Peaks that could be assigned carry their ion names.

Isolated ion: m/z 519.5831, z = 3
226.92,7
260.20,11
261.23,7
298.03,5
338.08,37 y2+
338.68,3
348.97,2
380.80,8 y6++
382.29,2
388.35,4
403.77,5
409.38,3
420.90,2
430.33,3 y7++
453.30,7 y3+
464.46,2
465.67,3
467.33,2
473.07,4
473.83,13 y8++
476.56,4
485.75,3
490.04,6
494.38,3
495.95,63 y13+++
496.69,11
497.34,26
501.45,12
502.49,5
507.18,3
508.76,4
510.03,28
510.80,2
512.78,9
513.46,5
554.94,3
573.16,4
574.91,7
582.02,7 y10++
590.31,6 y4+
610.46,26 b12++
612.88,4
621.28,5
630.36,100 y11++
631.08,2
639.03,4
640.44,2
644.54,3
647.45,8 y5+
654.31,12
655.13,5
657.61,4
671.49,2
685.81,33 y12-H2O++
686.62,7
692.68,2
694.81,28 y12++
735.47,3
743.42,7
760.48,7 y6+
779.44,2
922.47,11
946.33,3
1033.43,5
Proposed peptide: APEPSESVLGHDYR, almost certain
Modified residues: none
Formula: C67H101N19O24
Theoretical neutral mass: 1555.7267 Da
Intensity explained: 55%
Bond coverage: 11 of 13
Order not fixed by the main ion series: S5-E6, Y13-R14

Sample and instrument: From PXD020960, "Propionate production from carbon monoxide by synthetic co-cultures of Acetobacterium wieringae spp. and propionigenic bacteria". The study's record names Acetobacterium wieringae and Anaerotignum neopropionicum DSM 3847. The sample: strain: Acetobacterium wieringae strain JM + Anaerotignum neopropionicum DSM 3847; material: cell pellet; treatment: carbon monoxide with 20 mM acetate; medium: basal medium with 1 mM formate, 0.1 g/L yeast extract, 20 mM acetate, CO/N2/CO2 (50:30:20) headspace; time: day 15; extract: SDS lysate, in-gel trypsin digest; fraction: gel slice 3. The protein sample was treated with trypsin for digestion. Acquisition: CID on LTQ Orbitrap. Fragment m/z values are accurate only to about 0.5.